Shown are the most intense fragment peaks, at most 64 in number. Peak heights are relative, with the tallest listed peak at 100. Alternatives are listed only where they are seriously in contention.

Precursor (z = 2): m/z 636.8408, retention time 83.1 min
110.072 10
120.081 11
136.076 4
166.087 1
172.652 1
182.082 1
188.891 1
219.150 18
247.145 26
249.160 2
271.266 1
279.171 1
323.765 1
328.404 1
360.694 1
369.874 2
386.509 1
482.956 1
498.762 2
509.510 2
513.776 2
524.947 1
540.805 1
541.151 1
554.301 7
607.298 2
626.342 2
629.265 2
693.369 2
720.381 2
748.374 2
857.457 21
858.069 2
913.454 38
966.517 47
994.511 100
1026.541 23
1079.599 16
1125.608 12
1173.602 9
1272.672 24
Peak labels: y1+ +F = 166.087, y2+ +L = 279.171, y7+ = 913.454, y8+ +L = 1026.541, y8++ = 513.776, y9+ +F = 1173.602, b2+ +VF = 247.145, b7+ = 857.457, b8+ +H = 994.511, b9++ +L = 554.301, a2+ = 219.150, a8+ = 966.517, p+ = 1272.672, internal PREDHL = 748.374, immonium H = 110.072, immonium F = 120.081
Hits:
* VFLPREDHLF - confident
Elemental formula: C61H89N15O15
Explained intensity: 84%
Bond coverage: 6 of 9
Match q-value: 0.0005
Protein: HLA class II histocompatibility antigen, DR alpha chain (HLA-DRA, P01903)
Location: 161-170
Precursor neutral mass: 1271.667 Da
Residues whose order the peaks leave open: P4-D7

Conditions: In terms of species, the sample is from Homo sapiens. Recorded for this sample: material: lung tumor tissue; clinical group: non-small cell lung carcinoma; extract: MHC class I immunoprecipitation (W6/32), eluted peptides. No protease was added before measurement. Spectra were acquired on orbitrap.